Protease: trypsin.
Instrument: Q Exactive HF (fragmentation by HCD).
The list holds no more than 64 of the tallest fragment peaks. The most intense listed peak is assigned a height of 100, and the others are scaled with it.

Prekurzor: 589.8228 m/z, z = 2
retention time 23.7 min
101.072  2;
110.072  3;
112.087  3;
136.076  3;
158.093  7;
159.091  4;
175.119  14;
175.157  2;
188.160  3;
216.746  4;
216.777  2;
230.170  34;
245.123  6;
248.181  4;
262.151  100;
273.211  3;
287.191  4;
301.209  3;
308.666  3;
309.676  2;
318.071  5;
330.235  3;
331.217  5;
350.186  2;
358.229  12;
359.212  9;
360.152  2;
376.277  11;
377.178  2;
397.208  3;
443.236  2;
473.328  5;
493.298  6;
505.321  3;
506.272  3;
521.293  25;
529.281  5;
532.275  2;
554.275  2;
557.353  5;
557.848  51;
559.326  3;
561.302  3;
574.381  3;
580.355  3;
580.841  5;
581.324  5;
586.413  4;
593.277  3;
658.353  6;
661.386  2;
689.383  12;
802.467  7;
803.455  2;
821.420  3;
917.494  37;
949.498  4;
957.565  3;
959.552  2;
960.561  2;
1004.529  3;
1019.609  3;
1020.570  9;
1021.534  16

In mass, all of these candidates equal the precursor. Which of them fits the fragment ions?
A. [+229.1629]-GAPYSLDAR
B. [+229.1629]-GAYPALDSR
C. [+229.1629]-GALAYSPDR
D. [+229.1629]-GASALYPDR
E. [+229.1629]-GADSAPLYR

Candidate B.

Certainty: 0.99
Fragment matches: Imm-R-17 (112.087); Imm-Y (136.076); y1-17 (158.093); y1 (175.119); intact tag (230.170); y2-17 (245.123); y2 (262.151); b1 (287.191); a2 (330.235); b2 (358.229); y3-17 (360.152); y3 (377.178); int. PALD (397.208); a3 (493.298); b3 (521.293); y5 (561.302); y6 (658.353); a5 (661.386); b5 (689.383); b6 (802.467); y7 (821.420); b7 (917.494); b8 (1004.529)